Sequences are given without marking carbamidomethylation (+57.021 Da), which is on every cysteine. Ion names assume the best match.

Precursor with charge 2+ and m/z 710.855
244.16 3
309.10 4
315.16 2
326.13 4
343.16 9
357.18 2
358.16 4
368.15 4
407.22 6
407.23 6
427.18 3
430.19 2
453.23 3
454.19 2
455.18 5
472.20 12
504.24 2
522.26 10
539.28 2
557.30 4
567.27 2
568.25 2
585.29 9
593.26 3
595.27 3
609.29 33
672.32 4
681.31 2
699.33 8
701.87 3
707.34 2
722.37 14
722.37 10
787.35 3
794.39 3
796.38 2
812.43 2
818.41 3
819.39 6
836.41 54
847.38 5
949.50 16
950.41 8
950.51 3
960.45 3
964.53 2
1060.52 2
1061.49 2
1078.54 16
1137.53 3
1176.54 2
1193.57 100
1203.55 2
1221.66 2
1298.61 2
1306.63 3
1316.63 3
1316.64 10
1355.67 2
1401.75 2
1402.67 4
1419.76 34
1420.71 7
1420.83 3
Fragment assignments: 244.16 -> y2 +PK, 407.23 -> y3 +Y, 522.26 -> y4 +D, 609.29 -> y5 +S, 722.37 -> y6 +I, 836.41 -> y7 +N, 949.50 -> y8 +I, 1078.54 -> y9 +E, 1193.57 -> y10 +N[Deamidated], 1306.63 -> y11 +I, 343.16 -> b3 +NIN[Deamidated], 472.20 -> b4 +E, 585.29 -> b5 +I, 699.33 -> b6 +N, 812.43 -> b7 +I, 504.24 -> y4-H2O, 818.41 -> y7-H2O, 819.39 -> y7-NH3, 1060.52 -> y9-H2O, 1176.54 -> y10-NH3, 326.13 -> b3-NH3, 454.19 -> b4-H2O, 455.18 -> b4-NH3, 567.27 -> b5-H2O, 568.25 -> b5-NH3, 681.31 -> b6-H2O, 794.39 -> b7-H2O, 315.16 -> a3, 557.30 -> a5, 358.16 -> int(IN[Deamidated]E), 430.19 -> int(NISD)
Sequence: NIN[Deamidated]EINISDYPK (firm, 99%)
Bonds covered: 10 of 11
Protein's organism: Chryseobacterium nematophagum
Measured neutral mass: 1419.695 Da

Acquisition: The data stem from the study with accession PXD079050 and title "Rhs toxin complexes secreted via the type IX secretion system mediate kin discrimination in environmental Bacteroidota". Sample from Chryseobacterium nematophagum. The peptides come from proteins digested with trypsin. For these measurements the instrument was timsTOF HT.